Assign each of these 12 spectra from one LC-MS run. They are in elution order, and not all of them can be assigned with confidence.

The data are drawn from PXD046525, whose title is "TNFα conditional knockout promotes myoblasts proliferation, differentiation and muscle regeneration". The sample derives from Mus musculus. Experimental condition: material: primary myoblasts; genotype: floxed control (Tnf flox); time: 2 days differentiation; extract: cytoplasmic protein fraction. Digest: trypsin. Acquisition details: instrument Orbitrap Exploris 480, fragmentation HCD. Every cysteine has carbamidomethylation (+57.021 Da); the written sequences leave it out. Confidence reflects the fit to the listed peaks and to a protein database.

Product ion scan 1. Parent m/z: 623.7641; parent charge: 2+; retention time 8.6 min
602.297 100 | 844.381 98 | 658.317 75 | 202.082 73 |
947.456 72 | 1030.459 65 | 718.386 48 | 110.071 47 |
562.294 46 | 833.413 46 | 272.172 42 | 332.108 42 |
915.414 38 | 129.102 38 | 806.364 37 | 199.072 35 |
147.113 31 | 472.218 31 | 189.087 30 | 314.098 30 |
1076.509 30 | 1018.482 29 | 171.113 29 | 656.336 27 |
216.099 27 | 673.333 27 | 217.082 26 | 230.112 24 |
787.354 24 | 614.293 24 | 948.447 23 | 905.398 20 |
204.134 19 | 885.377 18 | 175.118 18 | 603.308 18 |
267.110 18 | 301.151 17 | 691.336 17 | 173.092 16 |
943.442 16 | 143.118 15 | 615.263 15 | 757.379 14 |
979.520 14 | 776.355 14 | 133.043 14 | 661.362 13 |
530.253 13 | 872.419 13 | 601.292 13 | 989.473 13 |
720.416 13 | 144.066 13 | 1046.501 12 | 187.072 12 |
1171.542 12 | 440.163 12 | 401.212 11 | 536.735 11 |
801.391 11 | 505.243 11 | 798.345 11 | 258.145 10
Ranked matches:
- DTDAGEGAEEPR, probability 99%
Organism: Mus musculus; Residues whose order the peaks leave open: D1-T2
Labelled peaks:
175.12  y1
272.17  y2
401.21  y3
530.25  y4
601.29  y5
658.32  y6
787.35  y7
844.38  y8
915.41  y9
217.08  b2
332.11  b3
199.07  b2-H2O
314.10  b3-H2O
189.09  a2
Likely also present: SNVNDGVAQSTR (2+, m/z 624.30): b2 202.08, b3 301.15, y5 562.29, y6 661.36, y7 718.39, y8 833.41, y9 947.46

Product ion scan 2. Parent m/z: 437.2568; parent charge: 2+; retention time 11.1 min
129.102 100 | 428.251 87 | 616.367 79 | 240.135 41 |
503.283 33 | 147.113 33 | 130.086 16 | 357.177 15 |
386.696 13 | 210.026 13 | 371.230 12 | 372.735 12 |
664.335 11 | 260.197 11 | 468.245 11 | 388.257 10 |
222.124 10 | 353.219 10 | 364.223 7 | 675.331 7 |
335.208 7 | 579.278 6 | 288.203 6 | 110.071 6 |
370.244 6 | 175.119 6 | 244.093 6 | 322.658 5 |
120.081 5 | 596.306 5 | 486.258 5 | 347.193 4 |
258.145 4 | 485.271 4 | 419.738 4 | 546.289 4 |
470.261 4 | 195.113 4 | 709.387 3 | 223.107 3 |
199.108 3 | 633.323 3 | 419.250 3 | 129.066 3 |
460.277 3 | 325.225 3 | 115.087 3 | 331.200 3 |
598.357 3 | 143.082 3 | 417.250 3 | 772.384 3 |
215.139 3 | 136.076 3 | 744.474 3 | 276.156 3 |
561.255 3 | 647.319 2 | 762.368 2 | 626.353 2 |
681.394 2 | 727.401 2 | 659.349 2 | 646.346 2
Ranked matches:
- EKLDQLK, probability 99%
Organism: Mus musculus; Residues whose order the peaks leave open: none
Labelled peaks:
147.11  y1
260.20  y2
388.26  y3
503.28  y4
616.37  y5
372.74  y6²⁺
258.15  b2
371.23  b3
486.26  b4
727.40  b6
129.10  y1-H2O
130.09  y1-NH3
370.24  y3-H2O
485.27  y4-H2O
598.36  y5-H2O
364.22  y6-NH3²⁺
240.14  b2-H2O
353.22  b3-H2O
468.25  b4-H2O
596.31  b5-H2O
709.39  b6-H2O
428.25  parent-H2O²⁺
244.09  int. DQ
357.18  int. LDQ
470.26  int. LDQL
Likely also present: TPEEIER (2+, m/z 437.22): y1 175.12, b2 199.11, y3 417.25, y4 546.29, y5 675.33, y6 772.38

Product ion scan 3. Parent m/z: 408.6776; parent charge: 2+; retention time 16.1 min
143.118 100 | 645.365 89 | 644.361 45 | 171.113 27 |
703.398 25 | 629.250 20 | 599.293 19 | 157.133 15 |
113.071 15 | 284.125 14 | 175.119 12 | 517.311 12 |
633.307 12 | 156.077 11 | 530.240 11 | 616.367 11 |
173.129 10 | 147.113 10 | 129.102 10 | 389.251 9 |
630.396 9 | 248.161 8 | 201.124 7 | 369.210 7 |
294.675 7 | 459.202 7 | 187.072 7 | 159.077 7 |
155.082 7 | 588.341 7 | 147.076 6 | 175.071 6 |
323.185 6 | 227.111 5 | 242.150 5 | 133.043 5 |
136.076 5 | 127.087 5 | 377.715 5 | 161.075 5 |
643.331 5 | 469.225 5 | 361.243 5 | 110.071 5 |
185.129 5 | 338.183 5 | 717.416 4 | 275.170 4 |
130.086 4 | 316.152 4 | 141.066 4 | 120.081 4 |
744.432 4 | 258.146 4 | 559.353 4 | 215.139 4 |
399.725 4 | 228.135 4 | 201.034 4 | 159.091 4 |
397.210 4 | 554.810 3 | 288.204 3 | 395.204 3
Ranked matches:
- GCGFGYR, probability 90%
Organism: Mus musculus; Residues whose order the peaks leave open: G1-C2, G3-F4
Labelled peaks:
175.12  y1
338.18  y2
395.20  y3
599.29  y5
120.08  imm F
133.04  imm C(cam)
136.08  imm Y

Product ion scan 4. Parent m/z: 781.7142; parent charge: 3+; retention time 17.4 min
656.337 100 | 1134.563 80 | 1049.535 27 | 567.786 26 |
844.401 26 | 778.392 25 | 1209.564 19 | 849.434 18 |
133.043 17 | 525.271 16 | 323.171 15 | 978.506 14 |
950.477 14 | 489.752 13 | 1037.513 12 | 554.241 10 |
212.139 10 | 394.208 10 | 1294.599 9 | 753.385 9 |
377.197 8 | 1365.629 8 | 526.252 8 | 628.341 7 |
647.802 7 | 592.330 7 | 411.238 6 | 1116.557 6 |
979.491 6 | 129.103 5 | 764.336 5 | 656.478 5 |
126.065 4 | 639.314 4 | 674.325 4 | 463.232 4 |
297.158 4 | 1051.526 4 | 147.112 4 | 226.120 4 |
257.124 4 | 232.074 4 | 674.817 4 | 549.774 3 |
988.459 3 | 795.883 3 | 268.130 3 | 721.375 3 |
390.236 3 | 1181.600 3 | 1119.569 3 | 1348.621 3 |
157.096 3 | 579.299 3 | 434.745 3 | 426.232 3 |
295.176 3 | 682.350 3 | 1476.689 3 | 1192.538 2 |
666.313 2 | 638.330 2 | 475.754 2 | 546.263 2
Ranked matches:
- KGEQGGVPPQACPSTAGETTSGVK, probability 99%
Organism: Mus musculus; Residues whose order the peaks leave open: K1-V7, P9-Q10, S21-V23
Labelled peaks:
147.11  y1
390.24  y4
592.33  y6
721.38  y7
778.39  y8
849.43  y9
950.48  y10
1037.51  y11
1134.56  y12
567.79  y12²⁺
1294.60  y13
647.80  y13²⁺
1365.63  y14
795.88  y16²⁺
844.40  y17²⁺
656.34  b7
753.39  b8
377.20  b8²⁺
978.51  b10
489.75  b10²⁺
1049.54  b11
525.27  b11²⁺
1209.56  b12
129.10  y1-H2O
1116.56  y12-H2O
1348.62  y14-NH3
297.16  b3-H2O
638.33  b7-H2O
639.31  b7-NH3
1192.54  b12-NH3
1476.69  b15-H2O
628.34  a7
157.10  int. GV
226.12  int. PQ
232.07  int. AC
323.17  int. PPQ
394.21  int. PPQA
554.24  int. PPQAC
133.04  imm C(cam)

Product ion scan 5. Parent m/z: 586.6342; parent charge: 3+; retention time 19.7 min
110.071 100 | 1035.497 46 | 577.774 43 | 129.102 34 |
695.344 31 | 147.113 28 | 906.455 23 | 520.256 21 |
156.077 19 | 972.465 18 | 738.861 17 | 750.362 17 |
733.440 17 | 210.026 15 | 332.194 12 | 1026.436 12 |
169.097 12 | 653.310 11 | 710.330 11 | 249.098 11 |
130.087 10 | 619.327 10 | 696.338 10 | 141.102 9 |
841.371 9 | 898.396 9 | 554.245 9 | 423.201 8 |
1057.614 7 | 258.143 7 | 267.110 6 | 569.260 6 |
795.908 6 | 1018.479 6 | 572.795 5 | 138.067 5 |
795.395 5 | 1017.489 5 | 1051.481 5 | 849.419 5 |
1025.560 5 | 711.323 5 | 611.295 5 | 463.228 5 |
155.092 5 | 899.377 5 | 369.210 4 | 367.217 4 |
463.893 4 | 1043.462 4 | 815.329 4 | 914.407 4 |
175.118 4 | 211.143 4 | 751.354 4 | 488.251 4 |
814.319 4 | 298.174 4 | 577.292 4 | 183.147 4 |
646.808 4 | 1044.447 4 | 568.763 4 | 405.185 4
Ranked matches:
- APLSPAGLCQGHTGHVR, probability 90%
Organism: Mus musculus; Residues whose order the peaks leave open: A1-P2, G7-L8, C9-V16
Labelled peaks:
175.12  y1
1051.48  y9
611.30  y11²⁺
646.81  y12²⁺
695.34  y13²⁺
738.86  y14²⁺
795.40  y15²⁺
169.10  b2
369.21  b4
849.42  b9-H2O
1035.50  b11-NH3
141.10  a2
298.17  int. PLS
110.07  imm H

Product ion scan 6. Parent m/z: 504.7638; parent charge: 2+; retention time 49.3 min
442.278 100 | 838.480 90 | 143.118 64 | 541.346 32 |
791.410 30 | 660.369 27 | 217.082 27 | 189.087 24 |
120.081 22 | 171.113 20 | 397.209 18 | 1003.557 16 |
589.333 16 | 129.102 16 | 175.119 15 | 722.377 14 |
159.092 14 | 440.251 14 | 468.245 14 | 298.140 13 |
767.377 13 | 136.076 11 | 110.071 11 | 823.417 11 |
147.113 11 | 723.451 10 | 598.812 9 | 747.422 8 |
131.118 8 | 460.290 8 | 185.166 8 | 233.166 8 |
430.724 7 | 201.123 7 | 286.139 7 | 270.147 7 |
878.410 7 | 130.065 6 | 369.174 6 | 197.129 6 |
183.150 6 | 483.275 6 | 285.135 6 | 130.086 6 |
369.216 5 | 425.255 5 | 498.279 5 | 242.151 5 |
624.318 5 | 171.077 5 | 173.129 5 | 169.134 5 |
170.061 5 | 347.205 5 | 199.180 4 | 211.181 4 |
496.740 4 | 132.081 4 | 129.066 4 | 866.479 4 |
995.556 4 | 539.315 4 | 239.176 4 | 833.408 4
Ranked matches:
- LQNMDFLK, probability 85%
Organism: Mus musculus; Residues whose order the peaks leave open: L1-Q2, N3-L7
Labelled peaks:
147.11  y1
767.38  y6
242.15  b2
129.10  y1-H2O
130.09  y1-NH3
878.41  y7-NH3
120.08  imm F

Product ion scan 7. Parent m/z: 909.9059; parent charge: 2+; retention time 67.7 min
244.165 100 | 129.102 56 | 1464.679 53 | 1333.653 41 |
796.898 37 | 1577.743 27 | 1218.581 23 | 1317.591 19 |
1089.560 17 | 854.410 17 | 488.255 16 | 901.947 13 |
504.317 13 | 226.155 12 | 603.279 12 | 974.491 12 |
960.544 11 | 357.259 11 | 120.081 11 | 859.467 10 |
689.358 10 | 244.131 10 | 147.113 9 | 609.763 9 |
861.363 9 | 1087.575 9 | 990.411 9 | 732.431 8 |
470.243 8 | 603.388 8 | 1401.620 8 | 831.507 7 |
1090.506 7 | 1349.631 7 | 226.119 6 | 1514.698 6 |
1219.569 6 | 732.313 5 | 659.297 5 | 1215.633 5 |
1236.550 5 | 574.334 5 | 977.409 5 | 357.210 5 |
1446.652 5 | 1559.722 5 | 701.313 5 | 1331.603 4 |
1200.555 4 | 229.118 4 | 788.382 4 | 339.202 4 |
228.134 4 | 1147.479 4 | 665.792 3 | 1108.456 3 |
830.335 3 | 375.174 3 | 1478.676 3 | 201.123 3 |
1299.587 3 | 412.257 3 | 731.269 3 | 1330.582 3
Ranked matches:
- LNMEAINYM[Oxidation]AADGDFK, probability 50%
Labelled peaks:
147.11  y1
1147.48  y10
1331.60  y12
228.13  b2
129.10  y1-H2O
120.08  imm F

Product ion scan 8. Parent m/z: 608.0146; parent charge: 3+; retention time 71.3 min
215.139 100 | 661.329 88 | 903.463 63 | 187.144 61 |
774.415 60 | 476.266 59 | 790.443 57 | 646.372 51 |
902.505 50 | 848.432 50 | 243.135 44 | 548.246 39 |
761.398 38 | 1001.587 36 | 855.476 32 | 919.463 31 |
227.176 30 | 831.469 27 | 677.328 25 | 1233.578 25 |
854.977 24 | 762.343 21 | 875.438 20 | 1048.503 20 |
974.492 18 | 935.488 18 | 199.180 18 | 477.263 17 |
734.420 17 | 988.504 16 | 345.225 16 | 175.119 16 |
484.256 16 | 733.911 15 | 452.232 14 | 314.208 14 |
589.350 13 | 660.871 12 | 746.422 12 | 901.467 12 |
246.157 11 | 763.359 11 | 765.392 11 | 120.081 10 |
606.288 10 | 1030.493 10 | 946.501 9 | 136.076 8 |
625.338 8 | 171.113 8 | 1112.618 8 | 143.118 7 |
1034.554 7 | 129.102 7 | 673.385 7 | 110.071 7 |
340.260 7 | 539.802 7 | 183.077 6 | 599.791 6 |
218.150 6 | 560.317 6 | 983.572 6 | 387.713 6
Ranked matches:
- IELFQILRPDEHIAK, probability 90%
Organism: Mus musculus; Residues whose order the peaks leave open: F4-I6, L7-I13, A14-K15
Labelled peaks:
218.15  y2
539.80  y9²⁺
733.91  y12²⁺
790.44  y13²⁺
854.98  y14²⁺
243.14  b2
129.10  y1-H2O
314.21  y3-NH3
215.14  a2
110.07  imm H
120.08  imm F
855.48  y14²⁺ M+1
Likely also present: RFDEILEASDGIMVAR (3+, m/z 607.98): y1 175.12, y2 246.16, y3 345.23, y4 476.27, b4 548.25, y5 589.35, y6 646.37, b5 661.33, y7 761.40, b6 774.42, y8 848.43, b7 903.46, y9 919.46, b8 974.49, y10 1048.50, b11 1233.58

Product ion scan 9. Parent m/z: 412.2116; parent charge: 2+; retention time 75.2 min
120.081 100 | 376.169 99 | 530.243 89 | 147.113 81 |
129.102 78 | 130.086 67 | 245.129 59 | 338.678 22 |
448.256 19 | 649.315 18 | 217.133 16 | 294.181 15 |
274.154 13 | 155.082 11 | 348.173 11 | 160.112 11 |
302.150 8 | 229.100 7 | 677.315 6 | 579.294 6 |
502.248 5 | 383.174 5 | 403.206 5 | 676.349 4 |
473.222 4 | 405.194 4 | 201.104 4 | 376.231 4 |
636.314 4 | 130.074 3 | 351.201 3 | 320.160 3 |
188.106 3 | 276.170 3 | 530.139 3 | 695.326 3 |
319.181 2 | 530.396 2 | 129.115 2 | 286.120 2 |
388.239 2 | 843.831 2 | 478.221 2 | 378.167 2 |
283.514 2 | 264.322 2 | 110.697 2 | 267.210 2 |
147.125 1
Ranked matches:
- MPFPFGK, probability 50%
- MPFPGFK, probability 15%
The peaks leave doubt about the order of one residue pair.
Labelled peaks (best match):
147.11  y1
351.20  y3
448.26  y4
229.10  b2
376.17  b3
473.22  b4
677.32  b6
129.10  y1-H2O
130.09  y1-NH3
201.10  a2
348.17  a3
649.32  a6
403.21  parent-H2O²⁺
217.13  int. PF-CO
245.13  int. PF
302.15  int. PFG
120.08  imm F

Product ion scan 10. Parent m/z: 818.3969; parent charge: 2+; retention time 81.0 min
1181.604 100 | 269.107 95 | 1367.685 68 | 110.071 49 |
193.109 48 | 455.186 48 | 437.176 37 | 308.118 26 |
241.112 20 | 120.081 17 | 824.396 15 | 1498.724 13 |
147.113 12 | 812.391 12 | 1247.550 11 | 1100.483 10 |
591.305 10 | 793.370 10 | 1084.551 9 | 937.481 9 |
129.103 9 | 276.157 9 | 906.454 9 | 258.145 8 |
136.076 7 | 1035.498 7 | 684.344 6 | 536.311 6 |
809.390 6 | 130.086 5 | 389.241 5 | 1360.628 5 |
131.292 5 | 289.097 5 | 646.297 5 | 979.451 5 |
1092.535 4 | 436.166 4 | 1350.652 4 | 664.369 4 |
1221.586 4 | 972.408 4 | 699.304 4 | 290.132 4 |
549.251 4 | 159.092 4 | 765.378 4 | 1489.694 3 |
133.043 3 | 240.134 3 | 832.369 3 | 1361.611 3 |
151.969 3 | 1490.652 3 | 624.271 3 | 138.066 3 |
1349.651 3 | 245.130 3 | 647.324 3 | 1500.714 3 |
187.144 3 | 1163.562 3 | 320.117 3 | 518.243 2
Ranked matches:
- HMWPFICQFIEK, probability 99%
Organism: Mus musculus; Residues whose order the peaks leave open: none
Labelled peaks:
147.11  y1
276.16  y2
389.24  y3
536.31  y4
664.37  y5
824.40  y6
937.48  y7
1084.55  y8
1181.60  y9
591.31  y9²⁺
1367.69  y10
684.34  y10²⁺
1498.72  y11
269.11  b2
455.19  b3
699.30  b5
812.39  b6
1100.48  b8
1247.55  b9
624.27  b9²⁺
1360.63  b10
129.10  y1-H2O
130.09  y1-NH3
258.15  y2-H2O
1350.65  y10-NH3
437.18  b3-H2O
241.11  a2
809.39  parent-H2O²⁺
245.13  int. PF
289.10  int. CQ
436.17  int. CQF
518.24  int. PFIC
549.25  int. FICQ
793.37  int. PFICQF
110.07  imm H
120.08  imm F
133.04  imm C(cam)
159.09  imm W

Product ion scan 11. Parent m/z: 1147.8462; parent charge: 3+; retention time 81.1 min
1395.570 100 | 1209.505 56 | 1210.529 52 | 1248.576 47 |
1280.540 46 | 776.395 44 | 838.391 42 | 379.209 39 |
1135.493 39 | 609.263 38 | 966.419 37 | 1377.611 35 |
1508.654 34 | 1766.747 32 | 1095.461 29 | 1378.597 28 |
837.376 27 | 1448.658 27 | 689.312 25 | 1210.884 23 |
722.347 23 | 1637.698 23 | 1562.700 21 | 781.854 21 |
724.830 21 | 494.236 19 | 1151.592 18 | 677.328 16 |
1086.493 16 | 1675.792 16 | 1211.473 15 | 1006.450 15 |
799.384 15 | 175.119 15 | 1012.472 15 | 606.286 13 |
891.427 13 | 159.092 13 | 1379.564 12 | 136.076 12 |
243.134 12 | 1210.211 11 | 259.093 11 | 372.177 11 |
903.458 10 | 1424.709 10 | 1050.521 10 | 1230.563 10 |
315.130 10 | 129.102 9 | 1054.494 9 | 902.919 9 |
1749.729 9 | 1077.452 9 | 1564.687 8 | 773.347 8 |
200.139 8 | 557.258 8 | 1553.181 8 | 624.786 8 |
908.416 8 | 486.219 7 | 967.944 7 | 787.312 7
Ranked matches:
- KADYQAVDDEIEANIEEIDANEEDIDDGFR, probability 99%
Residues whose order the peaks leave open: K1-A2, D3-Q5, G28-F29
Labelled peaks:
175.12  y1
379.21  y3
494.24  y4
609.26  y5
722.35  y6
837.38  y7
966.42  y8
1095.46  y9
1209.51  y10
1280.54  y11
1395.57  y12
1508.65  y13
1637.70  y14
1766.75  y15
200.14  b2
606.29  b5
677.33  b6
776.40  b7
891.43  b8
1006.45  b9
1135.49  b10
1248.58  b11
624.79  b11²⁺
1377.61  b12
689.31  b12²⁺
1448.66  b13
724.83  b13²⁺
1562.70  b14
781.85  b14²⁺
1675.79  b15
838.39  b15²⁺
902.92  b16²⁺
1077.45  y9-H2O
1749.73  y15-NH3
1230.56  b11-H2O
773.35  b14-NH3²⁺
243.13  int. EI
259.09  int. EE
315.13  int. EAN
372.18  int. EIE
486.22  int. NIEE
136.08  imm Y

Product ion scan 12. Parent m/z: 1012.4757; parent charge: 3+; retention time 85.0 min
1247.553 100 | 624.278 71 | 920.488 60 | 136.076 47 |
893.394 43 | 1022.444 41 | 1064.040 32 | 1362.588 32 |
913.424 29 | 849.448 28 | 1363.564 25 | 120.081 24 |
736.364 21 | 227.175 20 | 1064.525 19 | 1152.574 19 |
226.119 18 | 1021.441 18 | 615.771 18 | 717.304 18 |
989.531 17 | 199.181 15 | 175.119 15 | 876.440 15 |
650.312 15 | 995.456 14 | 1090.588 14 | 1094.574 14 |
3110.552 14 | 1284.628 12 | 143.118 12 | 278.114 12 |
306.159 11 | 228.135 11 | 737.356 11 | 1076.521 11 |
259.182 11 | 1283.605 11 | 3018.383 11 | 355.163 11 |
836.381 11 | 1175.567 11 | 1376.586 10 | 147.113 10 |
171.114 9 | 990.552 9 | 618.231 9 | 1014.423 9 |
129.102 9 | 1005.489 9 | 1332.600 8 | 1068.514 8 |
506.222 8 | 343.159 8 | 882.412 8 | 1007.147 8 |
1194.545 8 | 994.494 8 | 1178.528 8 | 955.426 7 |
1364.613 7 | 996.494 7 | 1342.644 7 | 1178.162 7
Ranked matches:
- LLVGASDGYLYMYNLDPQEGGECALMR, probability 90%
Organism: Mus musculus; Residues whose order the peaks leave open: V3-Y9, Y11-L15, P17-Q18, G21-E22, C23-L25
Labelled peaks:
175.12  y1
306.16  y2
650.31  y5
836.38  y7
893.39  y8
1022.44  y9
1247.55  y11
624.28  y11²⁺
1362.59  y12
227.18  b2
876.44  b9
989.53  b10
615.77  y11-NH3²⁺
199.18  a2
226.12  int. PQ
228.14  int. NL
278.11  int. YN
343.16  int. NLD
355.16  int. PQE
506.22  int. YNLD
136.08  imm Y